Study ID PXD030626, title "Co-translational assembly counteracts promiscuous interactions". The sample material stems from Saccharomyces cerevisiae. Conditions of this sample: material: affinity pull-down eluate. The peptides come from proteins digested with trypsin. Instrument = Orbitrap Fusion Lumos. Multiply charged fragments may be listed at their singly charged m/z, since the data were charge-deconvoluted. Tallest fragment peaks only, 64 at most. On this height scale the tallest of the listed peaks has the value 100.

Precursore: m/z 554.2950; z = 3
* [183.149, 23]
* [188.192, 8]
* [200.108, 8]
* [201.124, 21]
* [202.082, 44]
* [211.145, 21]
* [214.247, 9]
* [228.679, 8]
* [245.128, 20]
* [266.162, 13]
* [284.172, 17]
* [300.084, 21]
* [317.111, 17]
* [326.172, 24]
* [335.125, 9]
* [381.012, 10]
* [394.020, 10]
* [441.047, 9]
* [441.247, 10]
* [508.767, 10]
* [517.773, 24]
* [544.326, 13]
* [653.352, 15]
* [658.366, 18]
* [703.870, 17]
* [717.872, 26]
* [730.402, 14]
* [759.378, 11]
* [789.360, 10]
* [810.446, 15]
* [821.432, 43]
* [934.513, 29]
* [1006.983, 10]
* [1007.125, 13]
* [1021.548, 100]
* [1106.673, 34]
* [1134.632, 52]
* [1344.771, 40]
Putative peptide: SNDPLLSLYNFLHK
Confidence: 0.99
PTMs: none; Molecular formula: C77H117N19O22; Error: +0.7 ppm; Intensity explained: 64%; Cleavages seen: 9 of 13; Source protein: Mediator of RNA polymerase II transcription subunit 14 (RGR1, P19263); Protein's organism: Saccharomyces cerevisiae; Precursor neutral mass: 1659.863 Da; Stretches of unproven order: S1-N2, P4-L5, F11-L12, H13-K14
Annotated peaks: 284.172 [y2] | 544.326 [y4] | 658.366 [y5] | 821.432 [y6] | 934.513 [y7] | 1021.548 [y8] | 1134.632 [y9] | 1344.771 [y11] | 730.402 [y12^2] | 202.082 [b2] | 317.111 [b3] | 266.162 [y2-18] | 300.084 [b3-17] | 183.149 [internal PL-28] | 201.124 [internal LS] | 211.145 [internal PL] | 326.172 [internal DPL]